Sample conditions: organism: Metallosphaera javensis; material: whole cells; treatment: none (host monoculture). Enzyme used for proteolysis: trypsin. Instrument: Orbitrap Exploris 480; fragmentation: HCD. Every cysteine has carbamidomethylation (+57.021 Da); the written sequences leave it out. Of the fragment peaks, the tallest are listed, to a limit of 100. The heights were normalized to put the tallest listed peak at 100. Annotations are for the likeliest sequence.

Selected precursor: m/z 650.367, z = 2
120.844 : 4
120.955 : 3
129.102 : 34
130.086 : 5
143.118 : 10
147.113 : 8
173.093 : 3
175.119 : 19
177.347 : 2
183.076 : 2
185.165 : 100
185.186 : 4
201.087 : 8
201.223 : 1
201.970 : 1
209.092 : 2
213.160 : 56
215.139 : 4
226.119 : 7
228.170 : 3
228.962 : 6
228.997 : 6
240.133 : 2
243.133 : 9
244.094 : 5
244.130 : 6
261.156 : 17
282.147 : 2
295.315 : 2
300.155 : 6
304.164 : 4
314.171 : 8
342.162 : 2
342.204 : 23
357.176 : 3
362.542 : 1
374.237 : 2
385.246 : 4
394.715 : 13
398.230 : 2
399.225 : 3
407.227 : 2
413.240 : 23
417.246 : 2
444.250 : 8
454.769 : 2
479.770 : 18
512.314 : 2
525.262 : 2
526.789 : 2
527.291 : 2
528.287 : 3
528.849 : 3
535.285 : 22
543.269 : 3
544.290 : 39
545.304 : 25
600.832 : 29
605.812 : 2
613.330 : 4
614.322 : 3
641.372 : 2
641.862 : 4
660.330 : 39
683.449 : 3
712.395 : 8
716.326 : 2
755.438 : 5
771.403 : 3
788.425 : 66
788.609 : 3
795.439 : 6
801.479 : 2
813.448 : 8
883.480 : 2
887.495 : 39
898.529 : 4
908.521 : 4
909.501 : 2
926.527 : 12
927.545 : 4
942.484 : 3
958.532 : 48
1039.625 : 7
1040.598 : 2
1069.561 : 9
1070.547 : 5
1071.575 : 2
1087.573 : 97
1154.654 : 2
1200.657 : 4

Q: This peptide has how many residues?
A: Peptide length = 11 residues.

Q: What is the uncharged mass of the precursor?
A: The calculation (m/z − 1.00728) × 2 returns 1298.719 Da.

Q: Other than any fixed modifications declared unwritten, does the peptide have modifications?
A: No modification to report.

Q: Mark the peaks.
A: 175.119 = y1 +R | 304.164 = y2 +E | 417.246 = y3 +L | 545.304 = y4 +Q | 660.330 = y5 +D | 788.425 = y6 +K | 394.715 = y6++ | 887.495 = y7 +V | 444.250 = y7++ | 958.532 = y8 +A | 479.770 = y8++ | 1087.573 = y9 +E | 544.290 = y9++ | 1200.657 = y10 +I | 600.832 = y10++ | 213.160 = b2 +VI | 342.204 = b3 +E | 413.240 = b4 +A | 883.480 = b8 | 527.291 = y4-H2O | 771.403 = y6-NH3 | 1069.561 = y9-H2O | 1070.547 = y9-NH3 | 535.285 = y9-H2O++ | 185.165 = a2 | 385.246 = a4 | 173.093 = internal EA-CO | 183.076 = internal EA-H2O | 201.087 = internal EA | 215.139 = internal IE-CO | 228.170 = internal VK | 243.133 = internal IE | 244.094 = internal DQ | 244.130 = internal KD | 282.147 = internal EAV-H2O | 300.155 = internal EAV | 314.171 = internal IEA | 357.176 = internal DQL

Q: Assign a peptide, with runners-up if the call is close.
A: VIEAVKDQLER - 0.99

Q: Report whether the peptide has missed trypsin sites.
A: No cut occurred after K6, so the count is 1.

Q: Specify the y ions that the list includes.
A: y1, y2, y3, y4, y5, y6, y7, y8, y9 and y10.

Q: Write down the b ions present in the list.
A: b2, b3, b4 and b8.

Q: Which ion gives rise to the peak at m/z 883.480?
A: That peak, m/z 883.480, is b8: the first 8 residues (VIEAVKDQ), charge 1+.